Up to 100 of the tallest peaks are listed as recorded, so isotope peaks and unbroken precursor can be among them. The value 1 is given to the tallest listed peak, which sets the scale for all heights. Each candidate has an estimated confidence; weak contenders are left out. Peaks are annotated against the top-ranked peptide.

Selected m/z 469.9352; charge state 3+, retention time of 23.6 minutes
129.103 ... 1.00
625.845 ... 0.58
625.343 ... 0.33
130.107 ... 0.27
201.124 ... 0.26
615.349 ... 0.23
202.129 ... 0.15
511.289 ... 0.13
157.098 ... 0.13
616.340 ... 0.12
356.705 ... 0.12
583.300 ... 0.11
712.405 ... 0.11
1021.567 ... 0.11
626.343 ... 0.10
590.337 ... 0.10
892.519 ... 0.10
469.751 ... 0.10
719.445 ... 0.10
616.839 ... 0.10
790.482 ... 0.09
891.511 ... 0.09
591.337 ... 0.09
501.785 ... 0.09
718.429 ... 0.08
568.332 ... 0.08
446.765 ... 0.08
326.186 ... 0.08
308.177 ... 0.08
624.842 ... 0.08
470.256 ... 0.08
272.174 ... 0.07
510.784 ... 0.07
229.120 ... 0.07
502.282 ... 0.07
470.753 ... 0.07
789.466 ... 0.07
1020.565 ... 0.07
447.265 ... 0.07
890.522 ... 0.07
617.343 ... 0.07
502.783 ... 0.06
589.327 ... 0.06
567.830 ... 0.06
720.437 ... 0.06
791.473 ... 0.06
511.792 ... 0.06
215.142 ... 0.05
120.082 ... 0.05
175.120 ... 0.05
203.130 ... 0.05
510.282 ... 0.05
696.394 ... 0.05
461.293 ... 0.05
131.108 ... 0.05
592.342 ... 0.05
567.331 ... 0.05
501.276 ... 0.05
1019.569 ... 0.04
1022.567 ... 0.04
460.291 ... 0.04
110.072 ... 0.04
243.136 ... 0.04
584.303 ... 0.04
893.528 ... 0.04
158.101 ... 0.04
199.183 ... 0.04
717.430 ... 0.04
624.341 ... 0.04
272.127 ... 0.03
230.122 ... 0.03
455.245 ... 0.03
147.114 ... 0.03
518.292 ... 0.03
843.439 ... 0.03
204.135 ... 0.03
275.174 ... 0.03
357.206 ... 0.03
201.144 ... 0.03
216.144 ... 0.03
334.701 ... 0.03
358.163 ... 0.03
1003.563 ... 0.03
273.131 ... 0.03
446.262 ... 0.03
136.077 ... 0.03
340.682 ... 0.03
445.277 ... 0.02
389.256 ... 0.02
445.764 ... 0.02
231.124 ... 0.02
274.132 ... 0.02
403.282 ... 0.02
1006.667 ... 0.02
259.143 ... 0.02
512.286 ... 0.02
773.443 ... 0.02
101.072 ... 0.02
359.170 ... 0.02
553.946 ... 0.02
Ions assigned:
147.114	y1+ +K
518.292	y5+
615.349	y6+ +P
712.405	y7+ +P
356.705	y7++
308.177	b3+ +GLH
455.245	b4+ +F
583.300	b5+ +Q
696.394	b6+ +L
129.103	y1-H2O+
201.124	y2-NH3+
501.276	y5-NH3+
101.072	Imm-Q
110.072	Imm-H
120.082	Imm-F
130.107	y1-H2O+ iso1
357.206	y7++ iso1
584.303	b5+ iso1
Leading candidate: GLHFQLPPATQAK
Assignment confidence: 0.99
Formula: C65H102N18O17
Monoisotopic mass: 1406.7670 Da
Explained intensity: 32%
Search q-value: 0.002
Source protein: dTDP-4-dehydrorhamnose 3,5-epimerase (rfbC, A0A4P6HKZ6)
Position in protein: 60-72

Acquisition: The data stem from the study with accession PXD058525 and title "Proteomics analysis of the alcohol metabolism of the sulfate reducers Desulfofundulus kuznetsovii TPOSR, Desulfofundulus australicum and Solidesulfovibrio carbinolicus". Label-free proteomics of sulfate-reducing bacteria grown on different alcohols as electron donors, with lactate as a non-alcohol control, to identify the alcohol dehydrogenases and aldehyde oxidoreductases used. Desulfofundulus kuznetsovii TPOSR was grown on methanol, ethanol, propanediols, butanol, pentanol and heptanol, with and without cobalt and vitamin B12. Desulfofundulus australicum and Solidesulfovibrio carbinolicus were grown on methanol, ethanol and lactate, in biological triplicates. Enzymatic digestion was performed using trypsin. Fragmentation: HCD; instrument: Orbitrap Exploris 480.